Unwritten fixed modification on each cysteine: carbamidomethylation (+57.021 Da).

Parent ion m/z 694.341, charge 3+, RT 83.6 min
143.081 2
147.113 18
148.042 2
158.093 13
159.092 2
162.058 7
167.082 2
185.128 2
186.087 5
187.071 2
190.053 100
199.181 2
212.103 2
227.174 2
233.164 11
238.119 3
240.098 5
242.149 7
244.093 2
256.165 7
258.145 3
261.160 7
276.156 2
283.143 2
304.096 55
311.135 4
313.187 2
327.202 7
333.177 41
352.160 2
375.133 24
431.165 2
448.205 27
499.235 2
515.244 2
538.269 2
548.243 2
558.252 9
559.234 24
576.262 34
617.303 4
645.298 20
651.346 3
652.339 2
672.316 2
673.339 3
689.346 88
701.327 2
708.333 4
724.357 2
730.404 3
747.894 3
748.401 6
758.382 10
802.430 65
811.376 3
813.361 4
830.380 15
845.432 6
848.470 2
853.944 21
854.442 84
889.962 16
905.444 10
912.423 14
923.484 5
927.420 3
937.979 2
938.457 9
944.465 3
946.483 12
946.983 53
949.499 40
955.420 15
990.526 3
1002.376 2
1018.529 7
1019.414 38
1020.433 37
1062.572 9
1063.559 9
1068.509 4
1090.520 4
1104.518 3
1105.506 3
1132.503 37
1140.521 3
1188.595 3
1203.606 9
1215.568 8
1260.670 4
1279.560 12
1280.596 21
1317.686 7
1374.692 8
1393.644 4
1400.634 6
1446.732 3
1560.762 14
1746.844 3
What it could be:
  (+42.01)-M(+15.99)NAPDRFELFLLQDGEK 0.99
Molecular formula: C92H141N23O30S; Monoisotopic mass: 2079.9935 Da; Share of listed intensity explained: 63%; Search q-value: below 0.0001; Species: Sordaria macrospora; Measured neutral mass: 2080.001 Da
Identified fragments:
- y1, 147.113
- int NA-CO, 158.093
- a1, 162.058
- int NA, 186.087
- int GE, 187.071
- b1, 190.053
- int LL-CO, 199.181
- int LL, 227.174
- int LF-CO, 233.164
- b2-CH4SO, 240.098
- int LQ, 242.149
- int QD, 244.093
- y2-H2O, 258.145
- int LF, 261.160
- y2, 276.156
- int NAP, 283.143
- b2, 304.096
- b3-CH4SO, 311.135
- y3, 333.177
- b3, 375.133
- y4, 448.205
- int DRFE, 548.243
- y5-H2O, 558.252
- y5-NH3, 559.234
- y5, 576.262
- int PDRFE, 645.298
- y6-NH3, 672.316
- y6, 689.346
- y12++, 747.894
- int PDRFEL, 758.382
- y7, 802.430
- y14-NH3++, 845.432
- y14++, 853.944
- y16-NH3++, 937.979
- y16++, 946.483
- y8, 949.499
- b8-CH4SO, 955.420
- b8, 1019.414
- y9, 1062.572
- b9-CH4SO, 1068.509
- a9, 1104.518
- b9, 1132.503

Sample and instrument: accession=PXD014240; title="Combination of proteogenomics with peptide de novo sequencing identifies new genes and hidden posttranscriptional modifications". Species sampled: Sordaria macrospora. Recorded for this sample: strain: R19027 (wild type); genotype: wild type; genome: PRJNA391581; material: mycelium; time: 7 days; medium: BMM liquid medium; method: trypsin digestion, pH 8. Proteolytic enzyme: trypsin.